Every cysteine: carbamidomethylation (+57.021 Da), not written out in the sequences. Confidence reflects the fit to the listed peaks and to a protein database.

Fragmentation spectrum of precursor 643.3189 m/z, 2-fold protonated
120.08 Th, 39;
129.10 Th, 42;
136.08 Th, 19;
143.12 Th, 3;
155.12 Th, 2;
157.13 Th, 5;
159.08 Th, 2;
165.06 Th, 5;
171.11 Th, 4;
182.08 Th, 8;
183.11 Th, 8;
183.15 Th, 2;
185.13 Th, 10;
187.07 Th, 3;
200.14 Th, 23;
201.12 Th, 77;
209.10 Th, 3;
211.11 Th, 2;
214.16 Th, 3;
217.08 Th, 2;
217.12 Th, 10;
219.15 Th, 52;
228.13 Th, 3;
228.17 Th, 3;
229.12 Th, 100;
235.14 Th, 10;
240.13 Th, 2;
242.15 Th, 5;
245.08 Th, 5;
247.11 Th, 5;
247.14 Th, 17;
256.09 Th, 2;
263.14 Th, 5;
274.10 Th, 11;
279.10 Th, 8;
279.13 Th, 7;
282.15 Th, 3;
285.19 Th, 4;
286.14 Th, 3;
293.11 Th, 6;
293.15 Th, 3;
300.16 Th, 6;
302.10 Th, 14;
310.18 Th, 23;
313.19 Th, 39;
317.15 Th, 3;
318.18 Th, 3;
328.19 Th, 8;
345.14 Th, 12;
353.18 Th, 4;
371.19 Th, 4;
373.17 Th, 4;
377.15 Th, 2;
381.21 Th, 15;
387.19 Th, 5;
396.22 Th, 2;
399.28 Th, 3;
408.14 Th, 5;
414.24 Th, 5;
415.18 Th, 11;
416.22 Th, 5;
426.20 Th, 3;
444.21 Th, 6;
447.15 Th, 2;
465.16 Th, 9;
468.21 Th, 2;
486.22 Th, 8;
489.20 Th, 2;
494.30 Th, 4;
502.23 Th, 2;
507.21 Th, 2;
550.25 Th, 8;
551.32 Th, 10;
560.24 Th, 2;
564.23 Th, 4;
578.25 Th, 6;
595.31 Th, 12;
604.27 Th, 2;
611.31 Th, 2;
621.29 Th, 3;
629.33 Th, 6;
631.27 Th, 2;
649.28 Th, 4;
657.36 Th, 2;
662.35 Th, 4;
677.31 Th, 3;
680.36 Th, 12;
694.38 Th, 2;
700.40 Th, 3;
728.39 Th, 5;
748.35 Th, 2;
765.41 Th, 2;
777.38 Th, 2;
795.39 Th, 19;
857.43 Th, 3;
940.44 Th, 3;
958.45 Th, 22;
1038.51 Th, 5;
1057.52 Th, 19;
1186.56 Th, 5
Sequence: VEVYDEGLAKY
Conf.: 99%
Not ruled out: none found
Mods: none
Theoretical neutral mass: 1284.6238 Da
Mass error: -0.4 ppm
Explained intensity: 45%
Backbone bonds with an ion: 10 of 10
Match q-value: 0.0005
Protein: WW domain-containing protein (pqbp-1.1, O16786)
Measured neutral mass: 1284.623 Da
Stretches of unproven order: none
Peak assignments: immonium Y 136.08; y1 182.08; a2 201.12; b2-H2O 211.11; b2 229.12; int. GLA 242.15; int. EGL-H2O 282.15; y2-NH3 293.15; int. EGL 300.16; int. DEG 302.10; y2 310.18; b3 328.19; int. EGLA 371.19; y3 381.21; int. YDE 408.14; int. DEGL 415.18; int. YDEG 465.16; y4 494.30; int. EVYD 507.21; y5 551.32; y6-H2O 662.35; y6 680.36; y7-H2O 777.38; y7 795.39; y8-H2O 940.44; y8 958.45; y9 1057.52; y10 1186.56

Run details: The sample comes from Caenorhabditis elegans. Recorded for this sample: strain: syp-4::ha(ie29); gfp::cosa-1(meIs8); genotype: HA-tagged SYP-4, GFP-tagged COSA-1; material: meiotic nuclei from germline; time: young adult (48 hours after L1); medium: peptone-enriched nematode growth medium with E. coli OP50; treatment: bait: anti-HA antibody (SYP-4::HA); extract: anti-HA immunoprecipitation, in-gel digestion. The sample was digested using chymotrypsin.